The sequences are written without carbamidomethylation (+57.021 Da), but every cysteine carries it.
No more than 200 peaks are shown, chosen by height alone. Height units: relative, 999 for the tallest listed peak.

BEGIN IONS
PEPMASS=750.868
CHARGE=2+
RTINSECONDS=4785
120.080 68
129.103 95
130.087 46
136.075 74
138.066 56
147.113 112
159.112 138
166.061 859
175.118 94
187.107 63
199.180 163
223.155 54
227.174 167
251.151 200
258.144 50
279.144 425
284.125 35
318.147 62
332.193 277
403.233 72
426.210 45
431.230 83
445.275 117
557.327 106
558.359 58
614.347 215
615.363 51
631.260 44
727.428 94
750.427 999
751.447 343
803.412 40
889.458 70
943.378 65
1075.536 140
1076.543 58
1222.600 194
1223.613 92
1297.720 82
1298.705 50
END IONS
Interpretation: [Formyl]-HIFGESDELIGQK
Conf.: highly likely, 85%
Other candidates: anything else [less likely, 15%]
Formula: C66H101N17O23
Calculated monoisotopic mass: 1499.7256 Da
Matched intensity: 55%
Bonds covered: 8 of 12
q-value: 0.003
Precursor neutral mass: 1499.721 Da
Residues whose order the peaks leave open: G4-E5, S6-E8, G11-Q12
Explained peaks:
* 147.11 = y1 +K
* 332.19 = y3 +GQ
* 445.28 = y4 +I
* 558.36 = y5 +L
* 889.46 = y8 +SDE
* 1075.54 = y10 +GE
* 1222.60 = y11 +F
* 166.06 = b1 +[Formyl]-H
* 279.14 = b2 +I
* 426.21 = b3 +F
* 943.38 = b8
* 129.10 = y1-H2O
* 130.09 = y1-NH3
* 258.14 = y2-NH3
* 138.07 = a1
* 251.15 = a2
* 199.18 = internal LI-CO
* 227.17 = internal LI
* 120.08 = immonium F
* 1076.54 = y10 isotope
* 1223.61 = y11 isotope

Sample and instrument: The sample material stems from Rattus norvegicus. The study asks how sympathetic neurons affect cardiomyocyte network dynamics and conduction, using neonatal rat cardiomyocyte monocultures and sympathetic stellate neuron–cardiomyocyte co-cultures. Label-free proteomics compared co-cultures with myocyte monocultures. Only the co-culture runs are in this set. Experimental condition: material: neonatal cardiomyocyte and sympathetic neuron co-culture cells; treatment: co-culture with sympathetic stellate neurons. Proteins were subjected to digestion with trypsin. What were the spectra measured on? Q Exactive.